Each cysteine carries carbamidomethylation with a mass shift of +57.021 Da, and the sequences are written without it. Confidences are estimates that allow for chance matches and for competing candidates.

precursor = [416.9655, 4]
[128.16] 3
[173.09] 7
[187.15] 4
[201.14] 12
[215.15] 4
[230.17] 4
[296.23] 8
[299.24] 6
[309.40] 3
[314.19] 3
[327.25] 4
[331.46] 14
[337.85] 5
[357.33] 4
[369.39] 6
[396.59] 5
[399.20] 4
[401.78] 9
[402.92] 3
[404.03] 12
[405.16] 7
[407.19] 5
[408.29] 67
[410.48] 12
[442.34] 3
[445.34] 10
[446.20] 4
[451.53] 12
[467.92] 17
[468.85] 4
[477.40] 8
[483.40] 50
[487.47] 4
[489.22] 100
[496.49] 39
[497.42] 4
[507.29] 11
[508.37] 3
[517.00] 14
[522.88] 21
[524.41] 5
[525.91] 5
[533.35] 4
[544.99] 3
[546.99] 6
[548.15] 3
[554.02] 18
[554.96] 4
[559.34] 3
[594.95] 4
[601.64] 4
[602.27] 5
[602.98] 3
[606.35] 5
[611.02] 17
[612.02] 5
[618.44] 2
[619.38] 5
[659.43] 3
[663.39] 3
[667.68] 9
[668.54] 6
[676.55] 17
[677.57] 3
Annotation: 489.22 = y4, 410.48 = y7²⁺, 467.92 = y8²⁺, 496.49 = y9²⁺, 331.46 = y9³⁺, 554.02 = y10²⁺, 611.02 = y11²⁺, 676.55 = y12²⁺, 451.53 = y12³⁺, 522.88 = y14³⁺, 201.14 = b2, 314.19 = b3, 445.34 = b4, 559.34 = b5, 507.29 = b14³⁺, 173.09 = a2
Rank 1: VTIMNDGDSDKLTKK, firm, 99%
Matched intensity: 48%
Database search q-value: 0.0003

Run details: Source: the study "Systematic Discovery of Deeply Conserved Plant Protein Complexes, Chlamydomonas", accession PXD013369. The biological source of the sample is Chlamydomonas reinhardtii. Experimental condition: run type: fraction series; strain: UTEX 2337 (cell wall-less); material: whole cells; extract: nuclear extract (CelLytic PN kit); method: size exclusion fractionation (BioSep-SEC-s4000), Orbitrap Fusion; fraction: 34. The digestion used trypsin. Fragment masses are of low resolution, good to about 0.5 m/z.